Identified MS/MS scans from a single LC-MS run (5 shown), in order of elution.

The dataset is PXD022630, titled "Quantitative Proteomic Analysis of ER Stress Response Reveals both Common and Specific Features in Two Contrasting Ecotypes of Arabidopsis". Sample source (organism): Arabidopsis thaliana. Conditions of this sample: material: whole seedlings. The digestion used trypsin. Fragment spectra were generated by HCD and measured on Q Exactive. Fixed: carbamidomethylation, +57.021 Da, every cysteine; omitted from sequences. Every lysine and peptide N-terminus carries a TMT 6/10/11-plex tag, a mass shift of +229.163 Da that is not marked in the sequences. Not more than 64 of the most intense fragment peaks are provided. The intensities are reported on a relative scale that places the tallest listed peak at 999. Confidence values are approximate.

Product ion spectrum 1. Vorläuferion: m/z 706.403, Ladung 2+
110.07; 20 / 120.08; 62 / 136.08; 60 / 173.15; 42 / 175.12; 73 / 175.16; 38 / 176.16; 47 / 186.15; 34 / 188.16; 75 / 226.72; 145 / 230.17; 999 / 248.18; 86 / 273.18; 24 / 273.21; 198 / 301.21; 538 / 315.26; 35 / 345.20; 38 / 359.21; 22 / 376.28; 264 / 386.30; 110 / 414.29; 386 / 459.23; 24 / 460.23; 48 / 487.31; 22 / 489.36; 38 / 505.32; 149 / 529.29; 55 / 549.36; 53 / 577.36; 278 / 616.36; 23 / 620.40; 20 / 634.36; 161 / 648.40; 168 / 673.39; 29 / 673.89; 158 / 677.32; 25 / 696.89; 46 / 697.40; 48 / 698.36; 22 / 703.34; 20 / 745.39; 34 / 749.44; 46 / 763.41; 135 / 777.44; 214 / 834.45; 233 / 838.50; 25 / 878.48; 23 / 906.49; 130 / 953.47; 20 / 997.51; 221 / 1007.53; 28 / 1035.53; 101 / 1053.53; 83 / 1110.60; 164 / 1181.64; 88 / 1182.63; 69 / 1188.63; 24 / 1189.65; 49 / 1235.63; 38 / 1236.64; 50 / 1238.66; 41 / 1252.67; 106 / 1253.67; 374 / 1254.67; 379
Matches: {"ALYAEEEK via the M+1 peak": 0.90}
Modifications: only the fixed ones | Elemental formula: C58[13C]8H105N11[15N]2O20 | Matched intensity: 66%
Peak labels:
110.07; 20 "?" / 120.08; 62 "?" / 136.08; 60 "imm(Y)" / 173.15; 42 "?" / 175.12; 73 "?" / 175.16; 38 "?" / 176.16; 47 "?" / 186.15; 34 "?" / 188.16; 75 "?" / 226.72; 145 "?" / 230.17; 999 "intact tag" / 248.18; 86 "?" / 273.18; 24 "?" / 273.21; 198 "a1" / 301.21; 538 "b1" / 315.26; 35 "?" / 345.20; 38 "?" / 359.21; 22 "?" / 376.28; 264 "y1" / 386.30; 110 "a2" / 414.29; 386 "b2" / 459.23; 24 "?" / 460.23; 48 "?" / 487.31; 22 "y2-H2O" / 489.36; 38 "?" / 505.32; 149 "y2" / 529.29; 55 "?" / 549.36; 53 "a3" / 577.36; 278 "b3" / 616.36; 23 "?" / 620.40; 20 "a4" / 634.36; 161 "y3" / 648.40; 168 "b4" / 673.39; 29 "?" / 673.89; 158 "?" / 677.32; 25 "?" / 696.89; 46 "parent-H2O++" / 697.40; 48 "parent-NH3++" / 698.36; 22 "?" / 703.34; 20 "?" / 745.39; 34 "y4-H2O" / 749.44; 46 "a5" / 763.41; 135 "y4" / 777.44; 214 "b5" / 834.45; 233 "y5" / 838.50; 25 "?" / 878.48; 23 "a6" / 906.49; 130 "b6" / 953.47; 20 "?" / 997.51; 221 "y6" / 1007.53; 28 "a7" / 1035.53; 101 "b7" / 1053.53; 83 "?" / 1110.60; 164 "y7" / 1181.64; 88 "?" / 1182.63; 69 "?" / 1188.63; 24 "?" / 1189.65; 49 "?" / 1235.63; 38 "?" / 1236.64; 50 "?" / 1238.66; 41 "?" / 1252.67; 106 "?" / 1253.67; 374 "?" / 1254.67; 379 "?"

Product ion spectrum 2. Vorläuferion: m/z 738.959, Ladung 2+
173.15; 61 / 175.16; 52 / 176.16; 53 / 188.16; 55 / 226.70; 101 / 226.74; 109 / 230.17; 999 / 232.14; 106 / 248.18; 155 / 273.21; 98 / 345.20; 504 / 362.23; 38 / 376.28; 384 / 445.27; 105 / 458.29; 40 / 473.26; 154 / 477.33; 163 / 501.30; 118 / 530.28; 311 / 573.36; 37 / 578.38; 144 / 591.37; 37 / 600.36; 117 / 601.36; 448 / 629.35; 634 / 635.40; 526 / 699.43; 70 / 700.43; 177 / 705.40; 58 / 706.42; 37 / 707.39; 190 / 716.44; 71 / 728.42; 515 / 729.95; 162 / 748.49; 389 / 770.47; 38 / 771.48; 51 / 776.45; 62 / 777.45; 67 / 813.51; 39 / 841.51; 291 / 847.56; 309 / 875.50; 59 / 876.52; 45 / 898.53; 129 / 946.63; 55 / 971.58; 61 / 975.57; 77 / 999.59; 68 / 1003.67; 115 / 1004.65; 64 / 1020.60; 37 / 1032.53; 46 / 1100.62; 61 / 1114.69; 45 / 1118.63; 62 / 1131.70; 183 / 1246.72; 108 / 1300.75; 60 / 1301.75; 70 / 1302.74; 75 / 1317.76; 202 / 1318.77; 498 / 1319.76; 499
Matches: {"DQGVVLGTTK via the M+1 peak": 0.99}
Modifications: only the fixed ones | Elemental formula: C59[13C]8H116N14[15N]2O20 | Matched intensity: 64% | Protein match: Large ribosomal subunit protein eL28y (RPL28C, Q9M0E2) | Protein positions: 65-74
Peak labels:
173.15; 61 "?" / 175.16; 52 "?" / 176.16; 53 "?" / 188.16; 55 "?" / 226.70; 101 "?" / 226.74; 109 "?" / 230.17; 999 "intact tag" / 232.14; 106 "?" / 248.18; 155 "?" / 273.21; 98 "?" / 345.20; 504 "b1" / 362.23; 38 "?" / 376.28; 384 "y1" / 445.27; 105 "a2" / 458.29; 40 "?" / 473.26; 154 "b2" / 477.33; 163 "y2" / 501.30; 118 "?" / 530.28; 311 "b3" / 573.36; 37 "?" / 578.38; 144 "y3" / 591.37; 37 "?" / 600.36; 117 "?" / 601.36; 448 "a4" / 629.35; 634 "b4" / 635.40; 526 "y4" / 699.43; 70 "?" / 700.43; 177 "a5" / 705.40; 58 "?" / 706.42; 37 "?" / 707.39; 190 "?" / 716.44; 71 "?" / 728.42; 515 "b5" / 729.95; 162 "parent-NH3++" / 748.49; 389 "y5" / 770.47; 38 "?" / 771.48; 51 "?" / 776.45; 62 "?" / 777.45; 67 "?" / 813.51; 39 "a6" / 841.51; 291 "b6" / 847.56; 309 "y6" / 875.50; 59 "?" / 876.52; 45 "?" / 898.53; 129 "b7" / 946.63; 55 "y7" / 971.58; 61 "a8" / 975.57; 77 "?" / 999.59; 68 "b8" / 1003.67; 115 "?" / 1004.65; 64 "?" / 1020.60; 37 "?" / 1032.53; 46 "?" / 1100.62; 61 "b9" / 1114.69; 45 "y9-NH3" / 1118.63; 62 "?" / 1131.70; 183 "y9" / 1246.72; 108 "?" / 1300.75; 60 "?" / 1301.75; 70 "?" / 1302.74; 75 "?" / 1317.76; 202 "?" / 1318.77; 498 "?" / 1319.76; 499 "?"

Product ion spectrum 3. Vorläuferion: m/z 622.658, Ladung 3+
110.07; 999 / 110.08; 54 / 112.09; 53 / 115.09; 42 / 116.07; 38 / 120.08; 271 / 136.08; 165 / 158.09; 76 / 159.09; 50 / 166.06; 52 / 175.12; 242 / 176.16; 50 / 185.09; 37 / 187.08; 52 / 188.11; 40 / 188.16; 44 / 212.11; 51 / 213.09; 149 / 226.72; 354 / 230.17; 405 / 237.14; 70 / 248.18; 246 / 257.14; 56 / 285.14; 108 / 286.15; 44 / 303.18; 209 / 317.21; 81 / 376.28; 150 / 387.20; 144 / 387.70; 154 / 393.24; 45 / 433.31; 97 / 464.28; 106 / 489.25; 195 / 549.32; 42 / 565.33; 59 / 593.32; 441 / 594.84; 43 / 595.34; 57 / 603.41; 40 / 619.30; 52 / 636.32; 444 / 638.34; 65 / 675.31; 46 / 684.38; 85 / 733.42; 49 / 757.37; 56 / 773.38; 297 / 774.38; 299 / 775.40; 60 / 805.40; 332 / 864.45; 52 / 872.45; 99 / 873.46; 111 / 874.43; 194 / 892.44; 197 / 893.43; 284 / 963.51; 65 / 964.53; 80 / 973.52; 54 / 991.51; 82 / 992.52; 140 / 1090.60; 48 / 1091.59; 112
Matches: {"SFEPDSVVHFGEQR via the M+3 peak": 0.99}
Modifications: only the fixed ones | Elemental formula: C80[13C]4H124N21[15N]O26 | Matched intensity: 75%
Peak labels:
110.07; 999 "imm(H)" / 110.08; 54 "?" / 112.09; 53 "imm(R-NH3)" / 115.09; 42 "?" / 116.07; 38 "?" / 120.08; 271 "imm(F)" / 136.08; 165 "?" / 158.09; 76 "y1-NH3" / 159.09; 50 "?" / 166.06; 52 "?" / 175.12; 242 "y1" / 176.16; 50 "?" / 185.09; 37 "int. PD-CO" / 187.08; 52 "int. GE" / 188.11; 40 "?" / 188.16; 44 "?" / 212.11; 51 "?" / 213.09; 149 "int. PD" / 226.72; 354 "?" / 230.17; 405 "intact tag" / 237.14; 70 "int. VH" / 248.18; 246 "?" / 257.14; 56 "int. HF-CO" / 285.14; 108 "int. HF" / 286.15; 44 "int. HF M+1" / 303.18; 209 "y2" / 317.21; 81 "b1" / 376.28; 150 "?" / 387.20; 144 "y6++" / 387.70; 154 "y6++ M+1" / 393.24; 45 "?" / 433.31; 97 "?" / 464.28; 106 "b2" / 489.25; 195 "y4" / 549.32; 42 "?" / 565.33; 59 "a3" / 593.32; 441 "b3" / 594.84; 43 "?" / 595.34; 57 "?" / 603.41; 40 "?" / 619.30; 52 "y5-NH3" / 636.32; 444 "y5" / 638.34; 65 "?" / 675.31; 46 "?" / 684.38; 85 "?" / 733.42; 49 "?" / 757.37; 56 "?" / 773.38; 297 "y6" / 774.38; 299 "y6 M+1" / 775.40; 60 "?" / 805.40; 332 "b5" / 864.45; 52 "a6" / 872.45; 99 "y7" / 873.46; 111 "y7 M+1" / 874.43; 194 "b6-H2O" / 892.44; 197 "b6" / 893.43; 284 "b6 M+1" / 963.51; 65 "a7" / 964.53; 80 "a7 M+1" / 973.52; 54 "?" / 991.51; 82 "b7" / 992.52; 140 "b7 M+1" / 1090.60; 48 "b8" / 1091.59; 112 "?"

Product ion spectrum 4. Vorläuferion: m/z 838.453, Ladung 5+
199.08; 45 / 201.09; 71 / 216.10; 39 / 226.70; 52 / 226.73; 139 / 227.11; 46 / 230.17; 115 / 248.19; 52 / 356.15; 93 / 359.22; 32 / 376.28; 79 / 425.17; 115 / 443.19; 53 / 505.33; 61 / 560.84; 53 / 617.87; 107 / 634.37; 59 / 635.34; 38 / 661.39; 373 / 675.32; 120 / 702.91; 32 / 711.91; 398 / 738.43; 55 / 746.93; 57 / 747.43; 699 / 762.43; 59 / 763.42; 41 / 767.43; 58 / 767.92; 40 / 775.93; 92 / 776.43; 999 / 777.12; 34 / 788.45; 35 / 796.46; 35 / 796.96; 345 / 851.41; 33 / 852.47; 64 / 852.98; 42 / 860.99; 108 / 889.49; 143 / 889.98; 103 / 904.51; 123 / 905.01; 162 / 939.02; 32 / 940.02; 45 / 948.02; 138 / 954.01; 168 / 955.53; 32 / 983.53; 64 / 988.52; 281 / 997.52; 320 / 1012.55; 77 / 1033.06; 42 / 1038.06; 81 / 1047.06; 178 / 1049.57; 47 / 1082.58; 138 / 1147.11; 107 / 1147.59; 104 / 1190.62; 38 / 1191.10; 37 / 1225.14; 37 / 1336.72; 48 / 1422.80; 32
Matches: {"EFESELKTEPEESVAESSQVATSNKEEEK via the M+1 peak": 0.99}
Modifications: only the fixed ones | Elemental formula: C168[13C]16H296N38[15N]4O67 | Matched intensity: 86%
Peak labels:
199.08; 45 "?" / 201.09; 71 "int. AE" / 216.10; 39 "int. SQ" / 226.70; 52 "?" / 226.73; 139 "?" / 227.11; 46 "int. EP" / 230.17; 115 "intact tag" / 248.19; 52 "?" / 356.15; 93 "int. EPE" / 359.22; 32 "b1" / 376.28; 79 "y1" / 425.17; 115 "?" / 443.19; 53 "int. PEES" / 505.33; 61 "y2" / 560.84; 53 "y5++" / 617.87; 107 "y6++" / 634.37; 59 "y3" / 635.34; 38 "b3" / 661.39; 373 "b7++" / 675.32; 120 "?" / 702.91; 32 "b8-H2O++" / 711.91; 398 "b8++" / 738.43; 55 "y9-H2O++" / 746.93; 57 "?" / 747.43; 699 "y9++" / 762.43; 59 "?" / 763.42; 41 "y4" / 767.43; 58 "b9-H2O++" / 767.92; 40 "b9-NH3++" / 775.93; 92 "?" / 776.43; 999 "b9++" / 777.12; 34 "?" / 788.45; 35 "y10-NH3++" / 796.46; 35 "?" / 796.96; 345 "y10++" / 851.41; 33 "b5" / 852.47; 64 "y11-NH3++" / 852.98; 42 "y11-NH3++ M+1" / 860.99; 108 "y11++" / 889.49; 143 "b11++" / 889.98; 103 "b11++ M+1" / 904.51; 123 "y12++" / 905.01; 162 "y12++ M+1" / 939.02; 32 "y13-H2O++" / 940.02; 45 "?" / 948.02; 138 "y13++" / 954.01; 168 "b12++" / 955.53; 32 "?" / 983.53; 64 "?" / 988.52; 281 "b13-H2O++" / 997.52; 320 "b13++" / 1012.55; 77 "y14++" / 1033.06; 42 "?" / 1038.06; 81 "b14-H2O++" / 1047.06; 178 "b14++" / 1049.57; 47 "?" / 1082.58; 138 "b15++" / 1147.11; 107 "b16++" / 1147.59; 104 "b16++ M+1" / 1190.62; 38 "b17++" / 1191.10; 37 "b17++ M+1" / 1225.14; 37 "b18-H2O++" / 1336.72; 48 "?" / 1422.80; 32 "b8"

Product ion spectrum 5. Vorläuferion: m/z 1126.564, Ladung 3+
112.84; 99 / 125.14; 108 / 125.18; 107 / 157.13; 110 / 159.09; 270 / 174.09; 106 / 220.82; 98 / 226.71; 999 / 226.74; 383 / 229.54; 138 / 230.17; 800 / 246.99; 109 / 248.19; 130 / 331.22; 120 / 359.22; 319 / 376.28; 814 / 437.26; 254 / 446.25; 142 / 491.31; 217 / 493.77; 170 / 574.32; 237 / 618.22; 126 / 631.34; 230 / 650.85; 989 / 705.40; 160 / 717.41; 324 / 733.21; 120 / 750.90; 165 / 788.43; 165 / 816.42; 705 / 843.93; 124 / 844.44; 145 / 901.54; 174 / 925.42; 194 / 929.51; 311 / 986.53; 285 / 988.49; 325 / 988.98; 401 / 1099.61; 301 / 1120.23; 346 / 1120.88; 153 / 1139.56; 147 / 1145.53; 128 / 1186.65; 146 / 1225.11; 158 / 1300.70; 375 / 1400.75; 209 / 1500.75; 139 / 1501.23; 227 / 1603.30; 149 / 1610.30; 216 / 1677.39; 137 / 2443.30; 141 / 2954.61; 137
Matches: {"ESQGGQIGLSVDCEWAEPNSERPEDK via the M+2 peak": 0.99}
Modifications: only the fixed ones | Elemental formula: C136[13C]8H225N37[15N]2O52S | Matched intensity: 63% | Protein match: Beta-glucosidase (AXX17_At5g33790, A0A178UQ98) | Protein positions: 233-258
Peak labels:
112.84; 99 "?" / 125.14; 108 "?" / 125.18; 107 "?" / 157.13; 110 "?" / 159.09; 270 "imm(W)" / 174.09; 106 "?" / 220.82; 98 "?" / 226.71; 999 "?" / 226.74; 383 "?" / 229.54; 138 "?" / 230.17; 800 "intact tag" / 246.99; 109 "?" / 248.19; 130 "?" / 331.22; 120 "a1" / 359.22; 319 "b1" / 376.28; 814 "y1" / 437.26; 254 "y5++" / 446.25; 142 "b2" / 491.31; 217 "y2" / 493.77; 170 "?" / 574.32; 237 "b3" / 618.22; 126 "?" / 631.34; 230 "b4" / 650.85; 989 "y9++" / 705.40; 160 "?" / 717.41; 324 "y4" / 733.21; 120 "?" / 750.90; 165 "y11++" / 788.43; 165 "a6" / 816.42; 705 "b6" / 843.93; 124 "y12++" / 844.44; 145 "y12++ M+1" / 901.54; 174 "?" / 925.42; 194 "?" / 929.51; 311 "b7" / 986.53; 285 "b8" / 988.49; 325 "y14++" / 988.98; 401 "y14++ M+1" / 1099.61; 301 "b9" / 1120.23; 346 "parent-NH3+++" / 1120.88; 153 "?" / 1139.56; 147 "?" / 1145.53; 128 "?" / 1186.65; 146 "b10" / 1225.11; 158 "?" / 1300.70; 375 "y9" / 1400.75; 209 "b12" / 1500.75; 139 "?" / 1501.23; 227 "?" / 1603.30; 149 "?" / 1610.30; 216 "?" / 1677.39; 137 "?" / 2443.30; 141 "?" / 2954.61; 137 "?"